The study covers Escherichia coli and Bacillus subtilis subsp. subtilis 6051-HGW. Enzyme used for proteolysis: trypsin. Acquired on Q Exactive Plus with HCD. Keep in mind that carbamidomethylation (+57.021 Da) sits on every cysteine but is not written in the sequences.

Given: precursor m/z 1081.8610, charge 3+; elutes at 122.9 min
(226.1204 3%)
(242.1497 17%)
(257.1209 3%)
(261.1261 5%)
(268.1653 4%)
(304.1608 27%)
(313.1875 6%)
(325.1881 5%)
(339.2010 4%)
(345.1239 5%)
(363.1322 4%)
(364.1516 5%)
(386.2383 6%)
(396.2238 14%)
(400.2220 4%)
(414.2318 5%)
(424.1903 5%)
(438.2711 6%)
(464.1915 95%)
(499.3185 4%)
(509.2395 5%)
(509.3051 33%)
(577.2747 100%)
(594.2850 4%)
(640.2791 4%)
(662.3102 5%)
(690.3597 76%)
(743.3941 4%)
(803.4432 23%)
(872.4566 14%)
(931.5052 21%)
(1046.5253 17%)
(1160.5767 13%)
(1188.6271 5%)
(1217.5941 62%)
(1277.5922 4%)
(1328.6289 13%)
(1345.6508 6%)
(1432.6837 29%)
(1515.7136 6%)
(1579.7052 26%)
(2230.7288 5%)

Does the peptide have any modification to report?
Yes (oxidation on M17).

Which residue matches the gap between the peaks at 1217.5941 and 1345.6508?
The residue matching the gap of 128.0567 is glutamine (Q), residue mass 128.0586.

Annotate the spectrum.
304.1608 → y2 +ER
464.1915 → y3 +C
577.2747 → y4 +L
690.3597 → y5 +I
803.4432 → y6 +I
931.5052 → y7 +Q
1046.5253 → y8 +D
1160.5767 → y9 +N
1217.5941 → y10 +G
1345.6508 → y11 +Q
1432.6837 → y12 +S
1579.7052 → y13 +M(+15.99)
242.1497 → b3 +GLA
313.1875 → b4 +A
414.2318 → b5 +T
743.3941 → b8 +ISE
1188.6271 → b12
1328.6289 → y11-NH3
1515.7136 → y13-CH4SO
396.2238 → b5-H2O
509.3051 → b6-H2O
872.4566 → b9-H2O
386.2383 → a5
261.1261 → int(IM(+15.99))
345.1239 → int(M(+15.99)SQ-H2O)
363.1322 → int(M(+15.99)SQ)
364.1516 → int(SEF)
424.1903 → int(YIM(+15.99))

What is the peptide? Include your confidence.
GLAATISEFINAAEYIM(+15.99)SQGNDQIILCER
Probability: 99%

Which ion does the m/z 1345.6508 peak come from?
m/z 1345.6508 is y11: the last 11 residues (QGNDQIILCER), charge 1+.